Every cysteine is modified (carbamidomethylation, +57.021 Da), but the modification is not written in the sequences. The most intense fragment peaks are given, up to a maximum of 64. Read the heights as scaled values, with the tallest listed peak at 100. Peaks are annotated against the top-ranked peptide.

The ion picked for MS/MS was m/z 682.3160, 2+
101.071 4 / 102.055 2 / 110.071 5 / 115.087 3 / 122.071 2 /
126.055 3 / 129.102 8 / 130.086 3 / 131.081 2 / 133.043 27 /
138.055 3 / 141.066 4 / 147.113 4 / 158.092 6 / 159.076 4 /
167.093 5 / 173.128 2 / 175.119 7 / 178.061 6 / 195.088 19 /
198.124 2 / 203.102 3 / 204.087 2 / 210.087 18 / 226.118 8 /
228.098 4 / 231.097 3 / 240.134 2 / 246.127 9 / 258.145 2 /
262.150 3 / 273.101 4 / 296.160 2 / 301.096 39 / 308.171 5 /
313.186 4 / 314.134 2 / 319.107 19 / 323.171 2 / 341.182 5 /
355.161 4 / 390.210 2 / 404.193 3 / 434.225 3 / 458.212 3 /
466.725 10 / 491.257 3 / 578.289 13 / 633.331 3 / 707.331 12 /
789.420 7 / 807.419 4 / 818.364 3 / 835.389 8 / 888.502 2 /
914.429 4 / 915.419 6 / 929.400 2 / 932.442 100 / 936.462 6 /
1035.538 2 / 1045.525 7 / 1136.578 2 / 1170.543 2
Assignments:
| m/z | ion |
|---|---|
| 175.12 | y1 +R |
| 262.15 | y2 +S |
| 390.21 | y3 +Q |
| 491.26 | y4 +T |
| 578.29 | y5 +S |
| 707.33 | y6 +E |
| 835.39 | y7 +Q |
| 932.44 | y8 +P |
| 466.73 | y8++ |
| 1045.53 | y9 +L |
| 159.08 | b2 +GT |
| 319.11 | b3 +C |
| 158.09 | y1-NH3 |
| 818.36 | y7-NH3 |
| 914.43 | y8-H2O |
| 915.42 | y8-NH3 |
| 458.21 | y8-NH3++ |
| 141.07 | b2-H2O |
| 301.10 | b3-H2O |
| 131.08 | a2 |
| 198.12 | internal PQ-CO |
| 226.12 | internal PQ |
| 355.16 | internal PQE |
| 101.07 | immonium Q |
| 102.06 | immonium E |
| 133.04 | immonium C(cam) |
Proposed sequence: GTCLPQESTQSR
P(correct): 0.99
PTMs: only the fixed ones
Mass error: -1.7 ppm
Share of listed intensity explained: 64%
Backbone bonds with an ion: 10 of 11
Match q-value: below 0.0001
Measured neutral mass: 1362.617 Da
Order not shown by the fragments: G1-T2

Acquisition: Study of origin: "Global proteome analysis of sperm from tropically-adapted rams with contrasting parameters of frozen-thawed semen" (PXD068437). The sample derives from Ovis aries. Sample details: strain: hair sheep. The peptides come from proteins digested with trypsin. What were the spectra measured on? Q Exactive Plus.